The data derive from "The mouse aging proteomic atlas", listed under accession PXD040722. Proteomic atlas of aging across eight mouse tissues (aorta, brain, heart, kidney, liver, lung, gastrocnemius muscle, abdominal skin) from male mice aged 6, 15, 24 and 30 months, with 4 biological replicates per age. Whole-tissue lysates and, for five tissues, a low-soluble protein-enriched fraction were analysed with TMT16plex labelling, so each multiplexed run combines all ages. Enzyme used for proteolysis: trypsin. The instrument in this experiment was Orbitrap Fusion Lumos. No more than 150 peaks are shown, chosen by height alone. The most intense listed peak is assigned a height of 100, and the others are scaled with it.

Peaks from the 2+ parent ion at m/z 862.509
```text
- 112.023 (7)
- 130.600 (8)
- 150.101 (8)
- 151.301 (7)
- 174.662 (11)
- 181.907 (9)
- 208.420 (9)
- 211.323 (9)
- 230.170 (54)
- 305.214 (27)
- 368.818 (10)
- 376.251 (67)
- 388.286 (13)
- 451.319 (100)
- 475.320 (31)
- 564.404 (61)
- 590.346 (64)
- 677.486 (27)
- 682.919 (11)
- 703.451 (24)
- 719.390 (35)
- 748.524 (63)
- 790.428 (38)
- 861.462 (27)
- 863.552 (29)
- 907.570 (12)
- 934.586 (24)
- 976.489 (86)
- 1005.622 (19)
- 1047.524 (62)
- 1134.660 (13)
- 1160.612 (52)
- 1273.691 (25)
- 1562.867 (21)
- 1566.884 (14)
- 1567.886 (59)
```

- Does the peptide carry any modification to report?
  Yes, the peptide carries a TMTpro tag on the N-terminus and a TMTpro tag on K11.

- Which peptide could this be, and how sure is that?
  [TMTpro]-AVDEAADALLK[TMTpro]
Certainty: high, 99%

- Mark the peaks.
  y1 at 451.319, y2 at 564.404, y3 at 677.486, y4 at 748.524, y6 at 934.586, y7 at 1005.622, y8 at 1134.660, b1 at 376.251, b2 at 475.320, b3 at 590.346, b4 at 719.390, b5 at 790.428, b7 at 976.489, b8 at 1047.524, b9 at 1160.612, b10 at 1273.691, cleaved tag at 305.214

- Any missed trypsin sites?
  No, none.

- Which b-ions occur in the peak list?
  b1, b2, b3, b4, b5, b7, b8, b9 and b10.

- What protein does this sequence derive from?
  MICOS complex subunit Mic60 (Immt, Q8CAQ8), residues 286 to 296.

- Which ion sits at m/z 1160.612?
  m/z: 1160.612 | Ion: b9 | Description: the first 9 residues (AVDEAADAL), charge 1+